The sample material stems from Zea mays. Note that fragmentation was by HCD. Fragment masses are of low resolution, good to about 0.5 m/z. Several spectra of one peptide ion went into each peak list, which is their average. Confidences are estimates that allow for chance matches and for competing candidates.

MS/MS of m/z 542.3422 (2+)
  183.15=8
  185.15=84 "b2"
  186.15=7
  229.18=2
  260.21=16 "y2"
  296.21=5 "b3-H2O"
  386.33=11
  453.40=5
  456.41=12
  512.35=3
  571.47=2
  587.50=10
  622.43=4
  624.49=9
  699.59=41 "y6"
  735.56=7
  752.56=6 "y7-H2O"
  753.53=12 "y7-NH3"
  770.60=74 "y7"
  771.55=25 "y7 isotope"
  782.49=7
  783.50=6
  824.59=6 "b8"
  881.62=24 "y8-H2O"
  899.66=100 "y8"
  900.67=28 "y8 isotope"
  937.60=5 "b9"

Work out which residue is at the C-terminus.
The residue is lysine (K).

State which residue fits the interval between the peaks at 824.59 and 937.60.
It works out to 113.01, which fits leucine or isoleucine (L/I) (residue mass 113.08).

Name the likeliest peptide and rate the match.
ALEALKPTLK
Confidence in the match: 99%